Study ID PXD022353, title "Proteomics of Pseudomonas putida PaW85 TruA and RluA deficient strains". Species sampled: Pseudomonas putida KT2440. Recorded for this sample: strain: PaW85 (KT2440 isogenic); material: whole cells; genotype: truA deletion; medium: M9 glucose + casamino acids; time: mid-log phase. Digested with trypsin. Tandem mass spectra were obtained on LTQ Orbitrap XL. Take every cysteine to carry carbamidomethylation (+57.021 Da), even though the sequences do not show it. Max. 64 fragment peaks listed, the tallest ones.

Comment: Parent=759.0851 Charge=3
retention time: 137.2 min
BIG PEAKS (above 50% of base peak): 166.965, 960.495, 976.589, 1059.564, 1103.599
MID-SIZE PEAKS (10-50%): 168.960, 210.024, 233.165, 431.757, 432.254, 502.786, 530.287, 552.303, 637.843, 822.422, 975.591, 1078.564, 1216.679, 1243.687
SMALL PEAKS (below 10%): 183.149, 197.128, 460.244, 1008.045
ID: FLYNRQPIAIVGEDKVEGVK
How sure: strong, 90%
Calculated mass: 2274.2372 Da
Precursor error: -1.6 ppm
Bond coverage: 7 of 19
Protein match: Glutamate synthase (NADPH) beta subunit (gltD, Q88CV5)
Protein positions: 344-363
Observed mass: 2274.233 Da
Labelled peaks: 233.17: a2, 460.24: b7(2+), 530.29: y10(2+), 552.30: b9(2+), 822.42: b6, 960.50: y9, 1008.05: y18(2+), 1059.56: y10, 1103.60: b9, 1216.68: b10, 1243.69: y12